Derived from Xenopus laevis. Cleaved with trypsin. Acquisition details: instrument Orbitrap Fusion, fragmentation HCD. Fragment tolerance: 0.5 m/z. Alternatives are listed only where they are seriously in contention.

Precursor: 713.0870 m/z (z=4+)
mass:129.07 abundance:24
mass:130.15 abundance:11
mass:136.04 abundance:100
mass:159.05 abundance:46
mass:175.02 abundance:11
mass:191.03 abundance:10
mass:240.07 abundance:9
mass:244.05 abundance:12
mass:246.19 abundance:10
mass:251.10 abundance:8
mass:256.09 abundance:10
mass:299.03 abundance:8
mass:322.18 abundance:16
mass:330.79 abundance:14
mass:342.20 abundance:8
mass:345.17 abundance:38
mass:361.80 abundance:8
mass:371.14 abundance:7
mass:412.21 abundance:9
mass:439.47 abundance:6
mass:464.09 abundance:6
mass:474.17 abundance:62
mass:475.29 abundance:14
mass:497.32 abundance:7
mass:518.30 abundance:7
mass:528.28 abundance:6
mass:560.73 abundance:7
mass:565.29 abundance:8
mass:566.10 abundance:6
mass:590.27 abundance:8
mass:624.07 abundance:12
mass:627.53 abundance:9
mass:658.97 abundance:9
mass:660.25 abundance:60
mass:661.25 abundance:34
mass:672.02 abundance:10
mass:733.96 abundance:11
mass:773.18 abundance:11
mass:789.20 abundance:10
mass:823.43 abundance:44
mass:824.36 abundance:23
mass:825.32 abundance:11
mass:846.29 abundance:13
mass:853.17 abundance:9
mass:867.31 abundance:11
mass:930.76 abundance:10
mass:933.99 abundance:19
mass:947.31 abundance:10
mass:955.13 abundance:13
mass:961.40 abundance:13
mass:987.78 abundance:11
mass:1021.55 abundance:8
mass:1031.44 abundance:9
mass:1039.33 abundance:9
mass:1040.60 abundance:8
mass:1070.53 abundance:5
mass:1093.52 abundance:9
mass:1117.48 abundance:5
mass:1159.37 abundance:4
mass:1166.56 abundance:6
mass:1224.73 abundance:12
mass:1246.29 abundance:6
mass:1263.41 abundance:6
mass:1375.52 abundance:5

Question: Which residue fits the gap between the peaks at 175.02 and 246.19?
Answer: The spacing comes out at 71.17. That corresponds to alanine (A), residue mass 71.04.

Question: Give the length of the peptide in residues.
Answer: It has 24 residues.

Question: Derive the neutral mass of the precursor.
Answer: It comes to 2848.319 Da, via (m/z − 1.00728) × 4.

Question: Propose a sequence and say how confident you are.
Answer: GTDQDTGIQLEKVFDYSEYWEVAR (99%)

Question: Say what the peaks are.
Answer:
136.04  immonium Y
474.17  y_4
660.25  y_5
823.43  y_6
345.17  y_3
661.25  y_5 13C
475.29  y_4 13C
330.79  y_5 2+
846.29  y_13 2+
1224.73  y_20 2+
175.02  y_1
246.19  y_2
256.09  b_3-H2O
1039.33  y_8
1031.44  y_16 2+
412.21  y_6 2+
1021.55  y_8-H2O

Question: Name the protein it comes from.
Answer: Pyruvate carboxylase (LOC108715122, A0A1L8GCZ4), residues 819 to 842 (other genes whose proteins hold it: 1).